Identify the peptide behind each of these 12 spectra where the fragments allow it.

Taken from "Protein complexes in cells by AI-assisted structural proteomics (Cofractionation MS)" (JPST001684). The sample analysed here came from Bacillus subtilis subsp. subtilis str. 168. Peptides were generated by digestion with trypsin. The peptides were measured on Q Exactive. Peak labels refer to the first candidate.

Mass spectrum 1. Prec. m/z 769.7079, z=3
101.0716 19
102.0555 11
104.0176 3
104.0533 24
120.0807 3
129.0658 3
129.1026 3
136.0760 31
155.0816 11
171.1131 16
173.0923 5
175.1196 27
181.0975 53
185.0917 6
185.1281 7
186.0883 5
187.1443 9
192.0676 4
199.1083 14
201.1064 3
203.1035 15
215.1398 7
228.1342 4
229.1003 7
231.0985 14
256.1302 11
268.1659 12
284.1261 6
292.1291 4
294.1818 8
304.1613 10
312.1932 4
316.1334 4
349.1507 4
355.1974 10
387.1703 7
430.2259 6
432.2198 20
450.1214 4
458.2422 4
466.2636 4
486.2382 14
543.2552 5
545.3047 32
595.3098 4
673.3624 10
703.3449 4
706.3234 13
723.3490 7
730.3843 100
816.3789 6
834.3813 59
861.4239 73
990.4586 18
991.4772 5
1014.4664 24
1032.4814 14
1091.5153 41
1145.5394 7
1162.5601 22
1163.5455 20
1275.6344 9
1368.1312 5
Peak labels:
ion	m/z
y1 +R	175.1196
y2 +E	304.1613
y3 +Q	432.2198
y4 +L	545.3047
y5 +Q	673.3624
y6 +G	730.3843
y7 +M	861.4239
y8 +E	990.4586
y9 +T	1091.5153
y10 +A	1162.5601
y11 +L	1275.6344
b2 +MP	229.1003
b3 +S	316.1334
b4 +A	387.1703
b5 +V	486.2382
b6 +G	543.2552
b7 +Y	706.3234
b8 +Q	834.3813
b10 +PT	1032.4814
b10-H2O	1014.4664
a2	201.1064
a5	458.2422
int AT-H2O	155.0816
int AV	171.1131
int AT	173.0923
int PT-H2O	181.0975
int PS	185.0917
int LA	185.1281
int GQ	186.0883
int TL-CO	187.1443
int PT	199.1083
int TE-CO	203.1035
int TL	215.1398
int AVG	228.1342
int TE	231.0985
int PSA	256.1302
int YQ	292.1291
int PTL-H2O	294.1818
int PTL	312.1932
int GYQ	349.1507
int PSAV	355.1974
immonium Q	101.0716
immonium E	102.0555
immonium M	104.0533
immonium Y	136.0760
Sequence: MPSAVGYQPTLATEMGQLQER
ID confidence: near certain
Modifications: none | Share of listed intensity explained: 88% | From protein: ATP synthase subunit beta (atpD, P37809) | Order not fixed by the main ion series: M1-P2, P9-T10

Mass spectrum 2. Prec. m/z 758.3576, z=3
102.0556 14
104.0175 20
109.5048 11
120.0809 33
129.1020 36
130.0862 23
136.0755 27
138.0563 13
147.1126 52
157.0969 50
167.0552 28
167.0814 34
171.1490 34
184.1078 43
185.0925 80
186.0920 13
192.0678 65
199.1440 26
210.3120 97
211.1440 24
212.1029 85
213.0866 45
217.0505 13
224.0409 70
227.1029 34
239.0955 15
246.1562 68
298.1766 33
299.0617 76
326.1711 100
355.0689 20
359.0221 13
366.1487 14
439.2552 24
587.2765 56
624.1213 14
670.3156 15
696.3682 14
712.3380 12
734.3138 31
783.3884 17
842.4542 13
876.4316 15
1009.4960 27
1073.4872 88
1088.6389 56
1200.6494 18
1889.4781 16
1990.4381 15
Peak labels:
ion	m/z
y2 +AR	246.1562
y5 +PED	587.2765
y6 +M[Oxidation]	734.3138
y9 +PEI	1073.4872
b2 +DP	213.0866
b3 +I	326.1711
b4 +I	439.2552
y6-CH4SO	670.3156
y9-CH4SO	1009.4960
a2	185.0925
a3	298.1766
int FAM[Oxidation]	366.1487
immonium E	102.0556
immonium F	120.0809
Sequence: DPIIFAM[Oxidation]ANPNPEIM[Oxidation]PEDAR
ID confidence: very likely
Modifications: oxidation on M7 and oxidation on M15 | Share of listed intensity explained: 36% | From protein: Bifunctional malic/malolactic enzyme (ytsJ, O34962) | Order not fixed by the main ion series: D1-P2, F5-N11, P12-I14, P16-D18, A19-R20

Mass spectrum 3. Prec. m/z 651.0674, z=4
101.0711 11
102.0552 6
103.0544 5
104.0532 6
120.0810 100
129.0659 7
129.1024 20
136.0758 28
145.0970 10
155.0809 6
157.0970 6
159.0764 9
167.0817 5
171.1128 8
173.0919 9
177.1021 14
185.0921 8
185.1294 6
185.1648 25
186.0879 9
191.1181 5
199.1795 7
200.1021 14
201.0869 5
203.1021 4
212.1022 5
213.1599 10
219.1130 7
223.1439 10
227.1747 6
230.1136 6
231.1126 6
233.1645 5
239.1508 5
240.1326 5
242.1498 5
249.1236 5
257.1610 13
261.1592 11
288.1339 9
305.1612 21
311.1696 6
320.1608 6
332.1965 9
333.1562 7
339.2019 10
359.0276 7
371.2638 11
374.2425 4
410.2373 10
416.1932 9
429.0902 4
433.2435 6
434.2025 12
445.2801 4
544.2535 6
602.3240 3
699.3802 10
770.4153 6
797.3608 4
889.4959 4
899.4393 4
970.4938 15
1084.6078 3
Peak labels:
ion	m/z
y5	699.3802
y6 +A	770.4153
y8 +AE	970.4938
b7	797.3608
a2	219.1130
immonium Q	101.0711
immonium E	102.0552
immonium M	104.0532
immonium F	120.0810
immonium Y	136.0758
Sequence: M[Oxidation]VHNGIEYADMQLIAEAYTFLR
ID confidence: toss-up

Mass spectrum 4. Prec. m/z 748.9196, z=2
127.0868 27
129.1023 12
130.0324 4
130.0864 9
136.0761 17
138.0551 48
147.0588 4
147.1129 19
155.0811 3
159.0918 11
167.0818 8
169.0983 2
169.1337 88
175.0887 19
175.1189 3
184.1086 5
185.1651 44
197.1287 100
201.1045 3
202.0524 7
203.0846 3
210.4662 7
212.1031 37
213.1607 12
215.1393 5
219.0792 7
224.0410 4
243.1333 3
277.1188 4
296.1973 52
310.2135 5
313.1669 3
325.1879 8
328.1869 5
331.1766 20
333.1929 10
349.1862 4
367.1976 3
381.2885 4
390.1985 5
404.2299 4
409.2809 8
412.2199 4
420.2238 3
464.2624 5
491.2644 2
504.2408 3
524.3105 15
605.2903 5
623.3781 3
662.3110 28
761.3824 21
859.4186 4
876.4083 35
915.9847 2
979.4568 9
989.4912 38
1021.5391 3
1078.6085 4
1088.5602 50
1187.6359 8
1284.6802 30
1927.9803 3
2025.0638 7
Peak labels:
ion	m/z
y1 +K	147.1129
y3 +NE	390.1985
y4 +N	504.2408
y5 +T	605.2903
y6 +G	662.3110
y7 +V	761.3824
y8 +D	876.4083
y9 +L	989.4912
y10 +V	1088.5602
y11 +V	1187.6359
y12 +P	1284.6802
b2 +VI	213.1607
b3 +P	310.2135
b4 +V	409.2809
y1-H2O	129.1023
y1-NH3	130.0864
a2	185.1651
a4	381.2885
int PVV	296.1973
int VLD	328.1869
int PVVLD	524.3105
int PVVLDV	623.3781
Sequence: VIPVVLDVGTNNEK
ID confidence: near certain
Modifications: none | Share of listed intensity explained: 44% | From protein: NAD-dependent malic enzyme 2 (maeA, P45868) | Order not fixed by the main ion series: V1-I2, N12-E13

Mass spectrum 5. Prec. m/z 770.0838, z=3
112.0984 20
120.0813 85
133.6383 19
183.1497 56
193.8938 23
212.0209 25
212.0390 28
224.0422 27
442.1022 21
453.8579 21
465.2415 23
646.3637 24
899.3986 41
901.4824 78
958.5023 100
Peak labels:
ion	m/z
y6	646.3637
y9 +PGT	901.4824
y10 +G	958.5023
a2	183.1497
immonium F	120.0813
Sequence: LPKDPETPIIM[Oxidation]VGPGTGVAPFR
ID confidence: toss-up

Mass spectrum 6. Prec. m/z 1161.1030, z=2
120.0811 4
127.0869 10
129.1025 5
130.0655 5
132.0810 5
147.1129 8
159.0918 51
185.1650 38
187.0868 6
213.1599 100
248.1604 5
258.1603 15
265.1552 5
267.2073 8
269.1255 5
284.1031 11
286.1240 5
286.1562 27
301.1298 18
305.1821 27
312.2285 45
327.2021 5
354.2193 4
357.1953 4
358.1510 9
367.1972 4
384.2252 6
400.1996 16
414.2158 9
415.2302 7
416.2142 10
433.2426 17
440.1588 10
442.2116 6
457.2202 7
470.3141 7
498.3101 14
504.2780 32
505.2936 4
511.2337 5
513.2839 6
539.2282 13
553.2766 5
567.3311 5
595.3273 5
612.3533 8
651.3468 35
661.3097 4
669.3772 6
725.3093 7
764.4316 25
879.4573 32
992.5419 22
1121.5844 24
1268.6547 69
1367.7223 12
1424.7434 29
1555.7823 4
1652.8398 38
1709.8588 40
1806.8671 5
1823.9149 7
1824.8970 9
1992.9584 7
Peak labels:
ion	m/z
y1 +K	147.1129
y2 +T	248.1604
y3 +G	305.1821
y4 +Q	433.2426
y5 +A	504.2780
y6 +F	651.3468
y7 +L	764.4316
y8 +D	879.4573
y9 +I	992.5419
y10 +E	1121.5844
y11 +F	1268.6547
y12 +V	1367.7223
y13 +G	1424.7434
y14 +M	1555.7823
y15 +P	1652.8398
y16 +G	1709.8588
y17 +N	1823.9149
b2 +LV	213.1599
b3 +V	312.2285
b4 +W	498.3101
b5 +N	612.3533
b6 +G	669.3772
y1-H2O	129.1025
y4-H2O	415.2302
y4-NH3	416.2142
y17-NH3	1806.8671
y18-NH3	1992.9584
b5-NH3	595.3273
a2	185.1650
a4	470.3141
int VW-CO	258.1603
int NGP	269.1255
int GPM	286.1240
int VW	286.1562
int WN	301.1298
int WNG	358.1510
int VWN	400.1996
int VWNG	457.2202
immonium F	120.0811
immonium W	159.0918
Sequence: LVVWNGPMGVFEIDLFAQGTK
ID confidence: near certain
Modifications: none | Share of listed intensity explained: 84% | From protein: Phosphoglycerate kinase (pgk, P40924) | Order not fixed by the main ion series: L1-V2

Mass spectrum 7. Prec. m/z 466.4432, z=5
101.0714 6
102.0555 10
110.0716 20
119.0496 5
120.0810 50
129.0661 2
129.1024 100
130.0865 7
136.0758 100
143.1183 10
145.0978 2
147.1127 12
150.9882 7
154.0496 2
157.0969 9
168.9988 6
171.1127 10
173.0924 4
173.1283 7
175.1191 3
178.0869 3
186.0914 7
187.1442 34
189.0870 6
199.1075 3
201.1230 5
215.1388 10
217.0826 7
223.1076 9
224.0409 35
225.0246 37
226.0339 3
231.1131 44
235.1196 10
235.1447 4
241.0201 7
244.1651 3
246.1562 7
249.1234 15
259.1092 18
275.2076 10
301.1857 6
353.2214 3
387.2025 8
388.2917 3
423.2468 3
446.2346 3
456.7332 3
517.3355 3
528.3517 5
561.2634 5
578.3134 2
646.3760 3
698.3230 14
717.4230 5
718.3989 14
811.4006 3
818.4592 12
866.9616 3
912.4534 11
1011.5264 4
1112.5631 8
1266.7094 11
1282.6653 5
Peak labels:
ion	m/z
y1 +K	147.1127
y2 +K	275.2076
y3 +I	388.2917
y4 +E	517.3355
y5 +E	646.3760
y6 +A	717.4230
y7 +T	818.4592
y11	1266.7094
y15++	866.9616
y15+++	578.3134
y1-H2O	129.1024
y1-NH3	130.0865
b2-H2O	259.1092
a1	102.0555
a2	249.1234
immonium H	110.0716
immonium F	120.0810
immonium Y	136.0758
Sequence: EFGVYSELHPHTLTAEEIKK
ID confidence: very likely
Modifications: none | Share of listed intensity explained: 49% | From protein: GMP synthase [glutamine-hydrolyzing] (guaA, P29727) | Order not fixed by the main ion series: E1-Y5, S6-H9, P10-L13

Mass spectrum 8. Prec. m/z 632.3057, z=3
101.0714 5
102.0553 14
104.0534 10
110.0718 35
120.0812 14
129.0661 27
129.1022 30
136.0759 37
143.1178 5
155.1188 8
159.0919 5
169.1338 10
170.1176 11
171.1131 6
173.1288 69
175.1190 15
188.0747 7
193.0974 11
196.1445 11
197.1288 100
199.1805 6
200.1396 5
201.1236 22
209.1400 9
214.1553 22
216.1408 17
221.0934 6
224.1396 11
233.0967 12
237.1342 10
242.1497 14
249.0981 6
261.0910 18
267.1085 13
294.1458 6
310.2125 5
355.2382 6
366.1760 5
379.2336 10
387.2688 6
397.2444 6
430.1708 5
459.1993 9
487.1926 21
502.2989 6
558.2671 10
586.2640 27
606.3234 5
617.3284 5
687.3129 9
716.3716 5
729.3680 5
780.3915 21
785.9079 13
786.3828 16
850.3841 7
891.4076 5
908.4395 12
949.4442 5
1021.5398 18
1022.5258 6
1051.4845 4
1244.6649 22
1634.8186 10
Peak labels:
ion	m/z
y1 +R	175.1190
y14	1634.8186
b2 +ME	261.0910
a2	233.0967
immonium E	102.0553
immonium M	104.0534
Sequence: MELSEIRAELENM[Oxidation]ASR
ID confidence: toss-up

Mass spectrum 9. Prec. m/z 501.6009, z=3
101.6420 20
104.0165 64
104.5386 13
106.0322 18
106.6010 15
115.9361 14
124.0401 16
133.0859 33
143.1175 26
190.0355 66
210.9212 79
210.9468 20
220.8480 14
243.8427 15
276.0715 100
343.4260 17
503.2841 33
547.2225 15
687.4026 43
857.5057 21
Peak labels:
ion	m/z
y4	503.2841
y6 +AI	687.4026
y8 +AV	857.5057
b5	547.2225
Sequence: GMEQTVAVAIENLK
ID confidence: very likely
Modifications: none | Share of listed intensity explained: 17% | From protein: 60 kDa chaperonin (groEL, R9S5E1) | Order not fixed by the main ion series: G1-T5, A7-V8, A9-I10, E11-K14

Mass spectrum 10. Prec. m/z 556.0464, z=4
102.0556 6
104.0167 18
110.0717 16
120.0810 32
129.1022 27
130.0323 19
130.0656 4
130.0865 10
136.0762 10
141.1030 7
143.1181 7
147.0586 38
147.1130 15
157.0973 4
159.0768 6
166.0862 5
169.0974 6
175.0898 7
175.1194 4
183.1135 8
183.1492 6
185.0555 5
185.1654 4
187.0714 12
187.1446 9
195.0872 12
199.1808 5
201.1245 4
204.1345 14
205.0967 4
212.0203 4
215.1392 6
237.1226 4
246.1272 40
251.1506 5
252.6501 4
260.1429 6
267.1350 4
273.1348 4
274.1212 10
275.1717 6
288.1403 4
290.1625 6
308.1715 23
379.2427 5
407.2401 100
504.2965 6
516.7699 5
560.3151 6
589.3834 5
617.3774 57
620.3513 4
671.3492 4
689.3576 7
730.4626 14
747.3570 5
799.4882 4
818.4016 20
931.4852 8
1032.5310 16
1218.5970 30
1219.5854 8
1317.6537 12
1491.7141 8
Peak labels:
ion	m/z
y1 +K	147.1130
y2 +G	204.1345
y3 +A	275.1717
y5 +RE	560.3151
y6 +E	689.3576
y7 +E	818.4016
y8 +L	931.4852
y9 +T	1032.5310
y9++	516.7699
y11 +GE	1218.5970
y12 +V	1317.6537
y13 +C[+71.0371]	1491.7141
b2 +HG	195.0872
b3 +I	308.1715
b4 +V	407.2401
b5 +P	504.2965
b5++	252.6501
b6 +I	617.3774
b7 +I	730.4626
y1-H2O	129.1022
y1-NH3	130.0865
y6-H2O	671.3492
b3-H2O	290.1625
a4	379.2427
a6	589.3834
int VG	157.0973
int GE-CO	159.0768
int GE	187.0714
int TL-CO	187.1446
int TL	215.1392
int C[+71.0371]V-CO	246.1272
int IC[+71.0371]-CO	260.1429
int C[+71.0371]V	274.1212
int IC[+71.0371]	288.1403
immonium E	102.0556
immonium H	110.0717
Sequence: HGIVPIIC[+71.0371]VGETLEEREAGK
ID confidence: very likely
From protein: Triosephosphate isomerase (tpiA, P27876)

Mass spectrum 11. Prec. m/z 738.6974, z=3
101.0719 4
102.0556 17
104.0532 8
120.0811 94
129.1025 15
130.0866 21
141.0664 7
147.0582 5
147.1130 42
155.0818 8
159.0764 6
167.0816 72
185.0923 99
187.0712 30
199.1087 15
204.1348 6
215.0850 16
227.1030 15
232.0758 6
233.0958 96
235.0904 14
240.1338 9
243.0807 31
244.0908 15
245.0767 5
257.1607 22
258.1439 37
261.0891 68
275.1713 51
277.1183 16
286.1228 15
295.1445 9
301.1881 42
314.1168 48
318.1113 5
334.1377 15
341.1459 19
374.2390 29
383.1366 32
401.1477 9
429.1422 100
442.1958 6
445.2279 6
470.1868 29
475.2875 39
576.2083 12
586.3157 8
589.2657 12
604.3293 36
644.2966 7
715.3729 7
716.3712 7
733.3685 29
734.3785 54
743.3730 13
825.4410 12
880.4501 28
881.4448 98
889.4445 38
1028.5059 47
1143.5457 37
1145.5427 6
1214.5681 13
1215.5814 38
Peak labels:
ion	m/z
y1 +K	147.1130
y2 +G	204.1348
y3 +P	301.1881
y9	889.4445
y9++	445.2279
b2 +C[+71.0371]G	232.0758
b7	743.3730
y1-H2O	129.1025
y1-NH3	130.0866
a1	147.0582
immonium E	102.0556
immonium M	104.0532
Sequence: C[+71.0371]GIGEIVIPENEPGSSIM[+15.9949]PGK
ID confidence: very likely
From protein: Fumarate hydratase class II (fumC, P07343)

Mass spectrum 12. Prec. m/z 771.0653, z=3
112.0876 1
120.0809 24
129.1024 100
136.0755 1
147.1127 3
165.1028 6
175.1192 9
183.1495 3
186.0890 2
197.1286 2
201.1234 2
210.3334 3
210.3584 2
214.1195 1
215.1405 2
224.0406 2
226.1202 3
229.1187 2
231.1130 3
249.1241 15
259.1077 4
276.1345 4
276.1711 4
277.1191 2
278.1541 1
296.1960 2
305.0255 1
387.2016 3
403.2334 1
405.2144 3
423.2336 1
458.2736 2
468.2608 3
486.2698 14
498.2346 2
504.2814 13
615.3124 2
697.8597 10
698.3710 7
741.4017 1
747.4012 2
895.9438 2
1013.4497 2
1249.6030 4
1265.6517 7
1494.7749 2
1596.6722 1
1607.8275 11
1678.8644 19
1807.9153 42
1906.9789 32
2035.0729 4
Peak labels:
ion	m/z
y1 +R	175.1192
y3 +TF	423.2336
y12++	697.8597
y13++ +V	747.4012
y14 +N	1607.8275
y15 +A	1678.8644
y16 +E	1807.9153
y17 +V	1906.9789
y18 +K	2035.0729
b2 +EF	277.1191
b3 +K	405.2144
b4 +V	504.2814
y16-NH3++	895.9438
b2-H2O	259.1077
b3-H2O	387.2016
b4-H2O	486.2698
b5-H2O	615.3124
a2	249.1241
int AN	186.0890
int VE-CO	201.1234
int NV	214.1195
int PQ	226.1202
int VE	229.1187
int FK	276.1711
immonium R-NH3	112.0876
immonium F	120.0809
immonium Y	136.0755
Sequence: EFKVEANVGAPQVAYRETFR
ID confidence: very likely
Modifications: none | Share of listed intensity explained: 58% | From protein: Elongation factor G (fusA, P80868) | Order not fixed by the main ion series: E1-F2, G9-E17, T18-F19